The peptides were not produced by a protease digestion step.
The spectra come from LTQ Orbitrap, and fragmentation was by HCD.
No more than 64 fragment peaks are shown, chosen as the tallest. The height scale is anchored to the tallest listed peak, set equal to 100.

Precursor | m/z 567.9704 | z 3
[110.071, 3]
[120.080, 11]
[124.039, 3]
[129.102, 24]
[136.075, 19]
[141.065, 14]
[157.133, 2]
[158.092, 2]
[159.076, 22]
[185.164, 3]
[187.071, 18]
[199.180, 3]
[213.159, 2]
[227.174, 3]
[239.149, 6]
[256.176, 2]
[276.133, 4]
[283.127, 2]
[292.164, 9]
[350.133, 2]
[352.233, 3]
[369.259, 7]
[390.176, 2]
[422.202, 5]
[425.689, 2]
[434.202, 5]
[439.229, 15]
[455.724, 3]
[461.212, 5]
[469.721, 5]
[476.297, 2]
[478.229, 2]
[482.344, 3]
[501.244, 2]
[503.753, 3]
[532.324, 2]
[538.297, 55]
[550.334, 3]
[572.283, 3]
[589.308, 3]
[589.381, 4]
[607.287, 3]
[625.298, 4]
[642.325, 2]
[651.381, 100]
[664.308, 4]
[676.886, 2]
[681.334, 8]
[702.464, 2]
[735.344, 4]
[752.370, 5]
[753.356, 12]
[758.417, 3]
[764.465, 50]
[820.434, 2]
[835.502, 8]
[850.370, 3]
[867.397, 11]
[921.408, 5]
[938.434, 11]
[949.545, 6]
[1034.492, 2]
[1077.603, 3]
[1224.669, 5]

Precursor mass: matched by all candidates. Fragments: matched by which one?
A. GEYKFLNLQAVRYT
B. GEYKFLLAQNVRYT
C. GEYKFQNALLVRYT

Answer C: GEYKFQNALLVRYT. Tally of matched b and y ions: 11 for A, 11 for B and 20 for C.

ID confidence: 0.99
Peak identities: 651.381 is y5, 538.297 is y4, 764.465 is y6, 159.076 is a2, 136.075 is immonium Y, 187.071 is b2, 439.229 is y3, 753.356 is b6, 867.397 is b7, 938.434 is b8, 120.080 is immonium F, 292.164 is YK internal, 835.502 is y7, 369.259 is LVR internal, 949.545 is y8, 1224.669 is y10, 422.202 is y3-NH3, 434.202 is b7(2+), 469.721 is b8(2+), 461.212 is b8-NH3(2+), 921.408 is b8-NH3, 625.298 is b5, 276.133 is FQ internal, 735.344 is b6-H2O, 185.164 is LV-CO internal, 850.370 is b7-NH3, 199.180 is LL-CO internal, 758.417 is y12(2+), 607.287 is b5-H2O, 482.344 is LLVR internal, 1077.603 is y9, 227.174 is LL internal, 283.127 is y2, 676.886 is y11(2+), 425.689 is b7-NH3(2+), 350.133 is b3, 532.324 is LVRY internal, 213.159 is LV internal, 1034.492 is b9-NH3, 256.176 is VR internal, 390.176 is FQN internal, 478.229 is b4